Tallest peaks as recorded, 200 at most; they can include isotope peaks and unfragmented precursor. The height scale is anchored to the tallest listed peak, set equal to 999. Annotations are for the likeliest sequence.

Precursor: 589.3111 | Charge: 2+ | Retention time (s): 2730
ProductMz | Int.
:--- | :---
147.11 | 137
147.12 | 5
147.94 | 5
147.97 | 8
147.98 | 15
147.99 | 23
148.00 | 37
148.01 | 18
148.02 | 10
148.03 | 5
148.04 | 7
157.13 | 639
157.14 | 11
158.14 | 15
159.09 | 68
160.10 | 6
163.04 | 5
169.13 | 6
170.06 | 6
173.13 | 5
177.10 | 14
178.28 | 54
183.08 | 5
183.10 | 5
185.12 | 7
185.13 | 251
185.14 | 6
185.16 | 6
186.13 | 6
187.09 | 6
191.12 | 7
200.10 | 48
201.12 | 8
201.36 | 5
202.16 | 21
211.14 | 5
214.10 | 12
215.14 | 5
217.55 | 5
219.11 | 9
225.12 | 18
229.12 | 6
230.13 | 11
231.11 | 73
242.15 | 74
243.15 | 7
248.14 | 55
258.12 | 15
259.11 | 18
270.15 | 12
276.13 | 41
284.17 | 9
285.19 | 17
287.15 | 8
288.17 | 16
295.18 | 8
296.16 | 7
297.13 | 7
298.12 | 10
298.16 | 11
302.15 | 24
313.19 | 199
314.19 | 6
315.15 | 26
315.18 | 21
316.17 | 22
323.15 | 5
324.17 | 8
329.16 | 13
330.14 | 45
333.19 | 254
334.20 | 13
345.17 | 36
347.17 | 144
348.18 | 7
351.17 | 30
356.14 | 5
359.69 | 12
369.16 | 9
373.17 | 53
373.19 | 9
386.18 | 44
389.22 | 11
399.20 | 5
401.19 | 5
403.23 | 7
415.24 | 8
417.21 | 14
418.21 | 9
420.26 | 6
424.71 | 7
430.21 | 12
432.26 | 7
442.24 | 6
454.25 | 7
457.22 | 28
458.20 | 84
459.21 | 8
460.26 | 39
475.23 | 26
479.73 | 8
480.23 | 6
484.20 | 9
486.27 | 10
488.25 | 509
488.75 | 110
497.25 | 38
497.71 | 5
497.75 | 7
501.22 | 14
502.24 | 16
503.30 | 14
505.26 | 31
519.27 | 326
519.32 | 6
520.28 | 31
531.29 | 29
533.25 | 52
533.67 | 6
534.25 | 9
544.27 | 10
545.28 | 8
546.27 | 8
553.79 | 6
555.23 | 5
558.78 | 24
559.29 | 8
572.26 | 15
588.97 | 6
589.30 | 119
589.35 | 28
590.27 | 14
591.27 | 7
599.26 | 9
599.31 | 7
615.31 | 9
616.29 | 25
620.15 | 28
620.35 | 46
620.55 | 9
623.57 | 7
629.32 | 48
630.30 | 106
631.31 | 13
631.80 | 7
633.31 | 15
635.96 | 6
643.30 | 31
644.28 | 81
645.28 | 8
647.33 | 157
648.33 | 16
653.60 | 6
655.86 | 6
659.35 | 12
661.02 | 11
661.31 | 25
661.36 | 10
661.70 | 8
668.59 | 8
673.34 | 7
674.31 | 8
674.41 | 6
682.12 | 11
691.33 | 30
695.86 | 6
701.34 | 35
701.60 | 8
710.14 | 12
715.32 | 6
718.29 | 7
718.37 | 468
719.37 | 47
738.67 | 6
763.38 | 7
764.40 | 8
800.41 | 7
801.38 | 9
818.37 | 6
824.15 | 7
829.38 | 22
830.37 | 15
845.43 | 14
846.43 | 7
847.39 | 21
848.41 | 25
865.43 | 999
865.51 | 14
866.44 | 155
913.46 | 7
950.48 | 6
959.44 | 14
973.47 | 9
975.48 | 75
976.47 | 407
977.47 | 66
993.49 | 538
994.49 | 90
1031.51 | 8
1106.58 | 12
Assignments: 147.11 y1; 333.19 y2; 519.27 y3; 647.33 y4; 324.17 y4(2+); 718.37 y5; 359.69 y5(2+); 865.43 y6; 993.49 y7; 497.25 y7(2+); 1106.58 y8; 553.79 y8(2+); 185.13 b2; 313.19 b3; 460.26 b4; 531.29 b5; 659.35 b6; 845.43 b7; 1031.51 b8; 315.18 y2-18; 316.17 y2-17; 502.24 y3-17; 629.32 y4-18; 630.30 y4-17; 701.34 y5-17; 351.17 y5-17(2+); 848.41 y6-17; 424.71 y6-17(2+); 976.47 y7-17; 545.28 y8-17(2+); 295.18 b3-18; 296.16 b3-17; 442.24 b4-18; 157.13 a2; 285.19 a3; 432.26 a4; 503.30 a5; 191.12 internal-FA-28; 200.10 internal-AQ; 219.11 internal-FA; 242.15 internal-LQ; 248.14 internal-QF-28; 276.13 internal-QF; 287.15 internal-QW-28; 315.15 internal-QW; 345.17 internal-WW-28; 347.17 internal-QFA; 373.17 internal-WW; 386.18 internal-AQW; 389.22 internal-LQF; 475.23 internal-QFAQ; 501.22 internal-QWW; 533.25 internal-FAQW; 572.26 internal-AQWW; 159.09 Imm-W; 158.14 a2 iso1; 160.10 Imm-W iso1; 186.13 b2 iso1; 243.15 internal-LQ iso1; 314.19 b3 iso1; 334.20 y2 iso1; 348.18 internal-QFA iso1; 520.28 y3 iso1; 534.25 internal-FAQW iso1; 631.31 y4-17 iso1; 648.33 y4 iso1; 719.37 y5 iso1; 846.43 b7 iso1; 866.44 y6 iso1; 977.47 y7-17 iso1; 994.49 y7 iso1
Proposed peptide: ALQFAQWWK, 0.99
Modifications: none; Matched intensity: 71%; Backbone bonds with an ion: 8 of 8; From protein: CWF19-like protein 2 (CWF19L2, Q2TBE0); Neutral mass: 1176.608 Da; Order taken from the database: none

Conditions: Species in the dataset: Homo sapiens and Mus musculus. Recorded for this sample: genotype: JMJD5 wild type. The sample was digested using trypsin. The spectra come from Orbitrap Fusion Lumos, and fragmentation was by HCD.